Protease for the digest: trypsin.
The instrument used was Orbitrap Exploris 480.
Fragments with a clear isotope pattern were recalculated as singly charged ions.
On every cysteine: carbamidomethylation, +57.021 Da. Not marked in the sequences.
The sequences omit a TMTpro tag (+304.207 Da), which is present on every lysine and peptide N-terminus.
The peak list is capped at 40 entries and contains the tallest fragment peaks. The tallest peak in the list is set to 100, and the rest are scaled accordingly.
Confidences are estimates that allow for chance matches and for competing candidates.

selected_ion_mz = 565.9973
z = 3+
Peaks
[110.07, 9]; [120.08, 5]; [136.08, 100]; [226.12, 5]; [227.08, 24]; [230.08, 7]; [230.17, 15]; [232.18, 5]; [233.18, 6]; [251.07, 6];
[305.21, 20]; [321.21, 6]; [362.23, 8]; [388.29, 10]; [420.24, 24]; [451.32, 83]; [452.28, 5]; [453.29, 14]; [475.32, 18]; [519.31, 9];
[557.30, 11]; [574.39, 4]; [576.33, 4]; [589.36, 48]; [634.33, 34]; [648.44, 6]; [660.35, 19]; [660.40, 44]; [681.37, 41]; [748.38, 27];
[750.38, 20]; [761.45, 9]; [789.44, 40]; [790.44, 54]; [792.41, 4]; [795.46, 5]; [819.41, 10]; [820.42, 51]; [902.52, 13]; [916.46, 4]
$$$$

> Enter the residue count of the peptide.
Length: 10 residues.

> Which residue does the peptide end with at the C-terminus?
K, that is, lysine.

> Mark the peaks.
intact tag (305.21) | b1+ (362.23) | y1+ (451.32) | b2+ (475.32) | b3+ (589.36) | b4+ (660.40) | y3+ (681.37) | a5+ (761.45) | b5+ (789.44) | b6+ (902.52)

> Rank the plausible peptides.
GINAELLDDK
How sure: 99%

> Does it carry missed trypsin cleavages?
It has none.

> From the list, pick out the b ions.
b1, b2, b3, b4, b5 and b6.

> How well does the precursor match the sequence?
Calculation gives m/z 565.9973, hence an error of 0.0 ppm.

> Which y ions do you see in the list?
y1 and y3.